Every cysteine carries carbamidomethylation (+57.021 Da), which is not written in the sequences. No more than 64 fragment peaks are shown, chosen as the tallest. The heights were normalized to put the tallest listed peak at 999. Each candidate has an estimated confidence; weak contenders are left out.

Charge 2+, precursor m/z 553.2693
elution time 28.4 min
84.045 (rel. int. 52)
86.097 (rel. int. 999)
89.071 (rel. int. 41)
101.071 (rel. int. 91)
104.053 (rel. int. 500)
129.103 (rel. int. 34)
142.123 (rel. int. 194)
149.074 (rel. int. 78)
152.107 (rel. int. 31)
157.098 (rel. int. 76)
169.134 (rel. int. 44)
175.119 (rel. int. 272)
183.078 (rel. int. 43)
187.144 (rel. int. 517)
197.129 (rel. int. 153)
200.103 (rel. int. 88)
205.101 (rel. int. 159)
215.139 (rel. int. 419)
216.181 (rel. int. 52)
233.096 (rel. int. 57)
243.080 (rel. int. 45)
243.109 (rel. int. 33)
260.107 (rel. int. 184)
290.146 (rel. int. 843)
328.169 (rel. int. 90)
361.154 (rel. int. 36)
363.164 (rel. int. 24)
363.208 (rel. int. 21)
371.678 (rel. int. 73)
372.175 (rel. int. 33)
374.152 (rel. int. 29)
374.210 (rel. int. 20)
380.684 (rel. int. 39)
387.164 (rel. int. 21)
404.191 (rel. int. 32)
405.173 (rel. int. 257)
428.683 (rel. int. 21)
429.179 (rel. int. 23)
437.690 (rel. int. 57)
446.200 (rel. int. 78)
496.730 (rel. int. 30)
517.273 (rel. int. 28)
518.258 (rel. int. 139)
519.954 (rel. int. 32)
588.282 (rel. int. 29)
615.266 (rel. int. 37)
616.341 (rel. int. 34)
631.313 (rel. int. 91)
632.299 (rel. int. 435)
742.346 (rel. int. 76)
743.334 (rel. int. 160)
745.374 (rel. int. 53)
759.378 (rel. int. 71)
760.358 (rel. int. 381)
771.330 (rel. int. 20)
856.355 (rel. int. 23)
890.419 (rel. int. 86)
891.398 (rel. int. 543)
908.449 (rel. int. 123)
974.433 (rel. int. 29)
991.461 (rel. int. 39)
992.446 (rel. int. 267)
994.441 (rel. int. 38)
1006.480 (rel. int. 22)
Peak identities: 86.10 [imm L/I] | 632.30 [y5] | 175.12 [y1] | 992.45 [y8] | 101.07 [imm Q] | 745.37 [y6] | 84.05 [imm E-H2O] | 615.27 [y5-NH3] | 361.15 [b3] | 372.18 [int LEE] | 496.73 [y8^2] | 974.43 [y8-H2O] | 374.21 [y3]
Peptide: LCSLEEAQR
Confidence: 95%
Other candidates: none
PTMs: only the fixed ones | Molecular formula: C44H76N14O17S | Calculated monoisotopic mass: 1104.5234 Da | Matched intensity: 27% | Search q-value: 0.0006 | Stretches of unproven order: C2-S3, A7-Q8
Probable co-eluting peptide: ITMQNLNDR (2+, m/z 552.78): 215.14 [b2] | 290.15 [y2] | 404.19 [y3] | 517.27 [y4] | 588.28 [b5] | 631.31 [y5] | 759.38 [y6] | 890.42 [y7] | 991.46 [y8]

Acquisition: Enzyme: trypsin. What were the spectra measured on? Q Exactive HF.